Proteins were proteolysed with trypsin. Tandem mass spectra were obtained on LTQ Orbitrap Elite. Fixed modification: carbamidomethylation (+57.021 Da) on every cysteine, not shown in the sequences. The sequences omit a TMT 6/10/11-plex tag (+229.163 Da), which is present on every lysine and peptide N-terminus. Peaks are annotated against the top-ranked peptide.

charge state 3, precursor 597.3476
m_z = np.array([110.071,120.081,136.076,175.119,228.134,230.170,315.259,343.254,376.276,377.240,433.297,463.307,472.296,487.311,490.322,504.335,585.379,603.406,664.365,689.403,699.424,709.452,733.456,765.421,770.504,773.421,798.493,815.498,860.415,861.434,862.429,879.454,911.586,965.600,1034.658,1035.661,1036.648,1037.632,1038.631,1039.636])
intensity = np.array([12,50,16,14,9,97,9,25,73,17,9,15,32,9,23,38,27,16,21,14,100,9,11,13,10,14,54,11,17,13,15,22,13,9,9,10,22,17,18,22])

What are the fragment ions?
228.134 [int IN]; 230.170 [whole tag]; 315.259 [a1]; 343.254 [b1]; 376.276 [y1]; 472.296 [b2]; 487.311 [y2-NH3]; 504.335 [y2]; 585.379 [b3]; 664.365 [y3]; 699.424 [b4]; 798.493 [b5]; 862.429 [y5-NH3]; 879.454 [y5]

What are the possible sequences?
IEINVLNTCQK [firm]

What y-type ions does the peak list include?
y1, y2, y3 and y5.